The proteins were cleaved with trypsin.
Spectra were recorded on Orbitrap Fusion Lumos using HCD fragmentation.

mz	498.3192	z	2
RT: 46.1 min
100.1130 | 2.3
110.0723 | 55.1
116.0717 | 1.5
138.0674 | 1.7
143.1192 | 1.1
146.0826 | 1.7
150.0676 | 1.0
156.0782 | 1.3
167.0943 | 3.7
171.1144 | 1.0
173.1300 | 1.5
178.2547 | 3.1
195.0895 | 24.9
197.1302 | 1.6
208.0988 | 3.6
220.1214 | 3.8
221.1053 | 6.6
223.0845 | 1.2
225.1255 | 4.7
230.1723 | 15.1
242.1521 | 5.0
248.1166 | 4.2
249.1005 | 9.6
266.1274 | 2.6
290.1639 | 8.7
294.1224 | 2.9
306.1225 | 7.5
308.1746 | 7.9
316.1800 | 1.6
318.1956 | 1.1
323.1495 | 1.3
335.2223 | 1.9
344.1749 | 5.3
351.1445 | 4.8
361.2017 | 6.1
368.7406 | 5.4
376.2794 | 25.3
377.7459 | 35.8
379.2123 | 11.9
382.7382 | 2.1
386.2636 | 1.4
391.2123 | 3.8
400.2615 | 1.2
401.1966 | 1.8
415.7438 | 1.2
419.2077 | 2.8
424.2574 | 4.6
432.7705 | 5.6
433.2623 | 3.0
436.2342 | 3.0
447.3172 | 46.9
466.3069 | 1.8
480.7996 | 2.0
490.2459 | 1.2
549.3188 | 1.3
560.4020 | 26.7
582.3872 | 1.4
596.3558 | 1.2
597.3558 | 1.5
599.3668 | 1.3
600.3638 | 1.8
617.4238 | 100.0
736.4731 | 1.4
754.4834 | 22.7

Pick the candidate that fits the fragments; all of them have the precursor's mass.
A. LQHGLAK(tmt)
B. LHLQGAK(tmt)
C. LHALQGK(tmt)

LQHGLAK(tmt), option A.

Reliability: 0.95
Assigned peaks: 110.0723 -> immonium H | 143.1192 -> internal GL-CO | 167.0943 -> internal HG-CO | 171.1144 -> internal GL | 195.0895 -> internal HG | 225.1255 -> b2-NH3 | 230.1723 -> intact tag | 242.1521 -> b2 | 266.1274 -> internal QH | 308.1746 -> internal HGL | 323.1495 -> internal QHG | 361.2017 -> b3-H2O | 376.2794 -> y1 | 377.7459 -> y5 2+ | 379.2123 -> b3 | 419.2077 -> b4-NH3 | 433.2623 -> y6-NH3 2+ | 436.2342 -> b4 | 447.3172 -> y2 | 549.3188 -> b5 | 560.4020 -> y3 | 617.4238 -> y4 | 754.4834 -> y5